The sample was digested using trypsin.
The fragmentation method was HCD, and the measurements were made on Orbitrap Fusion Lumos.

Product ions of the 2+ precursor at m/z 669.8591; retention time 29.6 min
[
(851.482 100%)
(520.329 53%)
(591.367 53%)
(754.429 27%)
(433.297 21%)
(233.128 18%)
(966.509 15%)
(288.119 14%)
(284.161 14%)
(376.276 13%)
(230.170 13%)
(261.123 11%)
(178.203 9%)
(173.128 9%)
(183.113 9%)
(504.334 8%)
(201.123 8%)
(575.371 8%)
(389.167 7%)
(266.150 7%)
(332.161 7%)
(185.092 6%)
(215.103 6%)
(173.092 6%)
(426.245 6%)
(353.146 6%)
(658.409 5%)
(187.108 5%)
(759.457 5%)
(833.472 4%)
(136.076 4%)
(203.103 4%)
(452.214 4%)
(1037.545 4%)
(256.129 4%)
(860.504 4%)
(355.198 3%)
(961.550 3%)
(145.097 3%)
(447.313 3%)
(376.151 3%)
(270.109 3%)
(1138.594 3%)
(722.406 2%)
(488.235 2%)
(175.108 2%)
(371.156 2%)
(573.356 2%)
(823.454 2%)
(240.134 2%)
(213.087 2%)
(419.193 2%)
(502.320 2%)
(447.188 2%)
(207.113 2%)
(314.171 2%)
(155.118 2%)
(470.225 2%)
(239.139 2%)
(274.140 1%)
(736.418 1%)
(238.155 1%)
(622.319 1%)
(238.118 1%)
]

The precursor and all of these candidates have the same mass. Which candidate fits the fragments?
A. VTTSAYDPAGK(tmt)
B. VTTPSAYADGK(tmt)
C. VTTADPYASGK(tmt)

VTTADPYASGK(tmt), candidate C. Matched b and y ions: 6 for A, 5 for B and 12 for C.

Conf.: 0.99
Ions assigned: 136.076 imm(Y), 145.097 int. TA-CO, 173.092 int. TA, 173.128 a2, 175.108 int. TT-CO, 183.113 b2-H2O, 185.092 int. DP-CO, 201.123 b2, 203.103 int. TT, 213.087 int. DP, 230.170 cleaved tag, 233.128 int. PY-CO, 256.129 int. TTA-H2O, 261.123 int. PY, 270.109 int. TAD-H2O, 274.140 int. TTA, 284.161 b3-H2O, 288.119 int. TAD, 332.161 int. PYA, 355.198 b4-H2O, 376.151 int. DPY, 376.276 y1, 389.167 int. TTAD, 419.193 int. PYAS, 426.245 y6++, 433.297 y2, 447.188 int. ADPY, 470.225 b5-H2O, 488.235 b5, 502.320 y3-H2O, 520.329 y3, 573.356 y4-H2O, 591.367 y4, 736.418 y5-H2O, 754.429 y5, 833.472 y6-H2O, 851.482 y6, 966.509 y7, 1037.545 y8, 1138.594 y9